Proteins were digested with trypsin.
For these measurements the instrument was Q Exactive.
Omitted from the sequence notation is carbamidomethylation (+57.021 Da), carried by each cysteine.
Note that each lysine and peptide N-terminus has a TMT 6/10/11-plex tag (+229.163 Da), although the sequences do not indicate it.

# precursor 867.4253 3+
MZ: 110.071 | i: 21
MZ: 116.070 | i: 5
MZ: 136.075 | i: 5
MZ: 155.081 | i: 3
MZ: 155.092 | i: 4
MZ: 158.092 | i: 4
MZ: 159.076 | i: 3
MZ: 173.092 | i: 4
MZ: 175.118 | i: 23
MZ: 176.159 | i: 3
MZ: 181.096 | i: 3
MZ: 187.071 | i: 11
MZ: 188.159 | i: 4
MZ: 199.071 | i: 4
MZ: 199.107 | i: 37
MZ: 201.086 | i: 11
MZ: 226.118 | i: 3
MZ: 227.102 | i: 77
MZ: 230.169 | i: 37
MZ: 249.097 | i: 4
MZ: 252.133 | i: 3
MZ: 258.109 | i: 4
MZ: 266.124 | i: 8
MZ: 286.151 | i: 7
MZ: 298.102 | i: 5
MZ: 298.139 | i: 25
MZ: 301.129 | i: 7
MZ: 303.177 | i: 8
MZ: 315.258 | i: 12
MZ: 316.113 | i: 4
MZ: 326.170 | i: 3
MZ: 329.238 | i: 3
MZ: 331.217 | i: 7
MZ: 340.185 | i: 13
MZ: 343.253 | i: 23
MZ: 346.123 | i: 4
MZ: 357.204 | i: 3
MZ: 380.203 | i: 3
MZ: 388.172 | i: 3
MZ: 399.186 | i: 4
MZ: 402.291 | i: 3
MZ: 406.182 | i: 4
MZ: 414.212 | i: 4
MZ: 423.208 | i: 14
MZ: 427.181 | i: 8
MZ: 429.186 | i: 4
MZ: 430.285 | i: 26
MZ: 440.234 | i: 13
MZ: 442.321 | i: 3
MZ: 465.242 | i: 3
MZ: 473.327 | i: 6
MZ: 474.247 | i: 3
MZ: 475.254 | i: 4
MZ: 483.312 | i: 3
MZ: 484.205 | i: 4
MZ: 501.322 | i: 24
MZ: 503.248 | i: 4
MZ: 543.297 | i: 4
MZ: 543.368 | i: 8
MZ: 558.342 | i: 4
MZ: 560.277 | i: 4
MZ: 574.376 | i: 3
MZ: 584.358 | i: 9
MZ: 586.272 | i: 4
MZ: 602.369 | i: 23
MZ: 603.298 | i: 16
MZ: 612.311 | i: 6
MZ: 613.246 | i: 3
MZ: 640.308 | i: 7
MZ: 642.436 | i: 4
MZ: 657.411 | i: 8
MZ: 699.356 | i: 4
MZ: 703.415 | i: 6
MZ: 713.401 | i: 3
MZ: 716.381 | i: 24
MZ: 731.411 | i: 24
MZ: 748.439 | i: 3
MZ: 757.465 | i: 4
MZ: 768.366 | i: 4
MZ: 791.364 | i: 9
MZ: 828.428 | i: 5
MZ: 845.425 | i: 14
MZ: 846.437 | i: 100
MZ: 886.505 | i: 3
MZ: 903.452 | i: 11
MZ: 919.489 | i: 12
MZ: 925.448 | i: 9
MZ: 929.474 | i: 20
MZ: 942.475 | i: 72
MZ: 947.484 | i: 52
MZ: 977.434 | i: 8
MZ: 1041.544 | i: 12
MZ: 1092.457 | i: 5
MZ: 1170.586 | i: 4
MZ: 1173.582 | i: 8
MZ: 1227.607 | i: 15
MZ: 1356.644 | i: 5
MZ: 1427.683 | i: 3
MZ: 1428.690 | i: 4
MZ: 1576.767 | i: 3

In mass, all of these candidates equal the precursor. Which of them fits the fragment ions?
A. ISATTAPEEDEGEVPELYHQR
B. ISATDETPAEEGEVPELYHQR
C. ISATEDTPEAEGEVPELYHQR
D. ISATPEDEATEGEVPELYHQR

The answer is C, ISATEDTPEAEGEVPELYHQR.

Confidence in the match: confident, 99%
Peak assignments:
175.118	y1+
303.177	y2+
440.234	y3+
603.298	y4+
716.381	y5+
845.425	y6+
942.475	y7+
1041.544	y8+
1170.586	y9+
1227.607	y10+
1356.644	y11+
1427.683	y12+
343.253	b1+
430.285	b2+
501.322	b3+
602.369	b4+
731.411	b5+
846.437	b6+
947.484	b7+
1173.582	b9+
158.092	y1-NH3+
286.151	y2-NH3+
423.208	y3-NH3+
586.272	y4-NH3+
699.356	y5-NH3+
414.212	y6-H2O++
925.448	y7-NH3+
483.312	b3-H2O+
584.358	b4-H2O+
713.401	b5-H2O+
828.428	b6-H2O+
929.474	b7-H2O+
315.258	a1+
402.291	a2+
473.327	a3+
574.376	a4+
703.415	a5+
919.489	a7+
155.081	int AT-H2O
159.076	int SA
173.092	int AT
181.096	int TP-H2O
187.071	int EG
199.107	int TP
201.086	int EA
227.102	int PE
258.109	int AEG
266.124	int HQ
298.102	int EGE-H2O
298.139	int PEA
301.129	int YH
316.113	int EGE
326.170	int EVP
340.185	int PEL
346.123	int TED
399.186	int TPEA
427.181	int PEAE
429.186	int YHQ
484.205	int PEAEG
503.248	int PELY
613.246	int PEAEGE
640.308	int PELYH
768.366	int PELYHQ
110.071	H immonium
136.075	Y immonium
230.169	tag ion
1428.690	y12+ M+1